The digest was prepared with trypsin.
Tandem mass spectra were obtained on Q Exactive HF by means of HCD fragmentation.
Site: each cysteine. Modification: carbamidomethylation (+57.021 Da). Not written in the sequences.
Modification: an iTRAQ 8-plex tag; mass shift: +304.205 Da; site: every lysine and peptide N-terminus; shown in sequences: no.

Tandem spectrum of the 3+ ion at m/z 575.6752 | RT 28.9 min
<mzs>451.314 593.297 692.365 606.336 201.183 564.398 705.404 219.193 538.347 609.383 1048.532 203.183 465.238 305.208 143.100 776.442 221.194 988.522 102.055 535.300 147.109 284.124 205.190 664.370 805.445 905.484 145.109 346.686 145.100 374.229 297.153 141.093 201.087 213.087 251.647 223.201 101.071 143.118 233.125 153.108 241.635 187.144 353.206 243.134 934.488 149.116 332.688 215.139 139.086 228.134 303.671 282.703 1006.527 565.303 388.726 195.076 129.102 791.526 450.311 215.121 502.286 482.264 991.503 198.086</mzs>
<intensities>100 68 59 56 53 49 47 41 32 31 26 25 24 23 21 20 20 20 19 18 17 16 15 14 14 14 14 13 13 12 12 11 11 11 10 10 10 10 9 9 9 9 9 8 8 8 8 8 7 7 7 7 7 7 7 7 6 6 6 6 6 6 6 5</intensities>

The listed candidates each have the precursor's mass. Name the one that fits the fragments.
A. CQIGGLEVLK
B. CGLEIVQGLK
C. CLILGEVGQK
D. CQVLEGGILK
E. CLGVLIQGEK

Candidate D.

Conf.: 0.99
Fragment ions:
  451.314 y1
  564.398 y2
  282.703 y2(2+)
  791.526 y5
  465.238 b1
  593.297 b2
  692.365 b3
  805.445 b4
  934.488 b5
  991.503 b6
  1048.532 b7
  565.303 a2
  664.370 a3
  228.134 int GGI
  101.071 Imm-Q
  102.055 Imm-E
  305.208 intact tag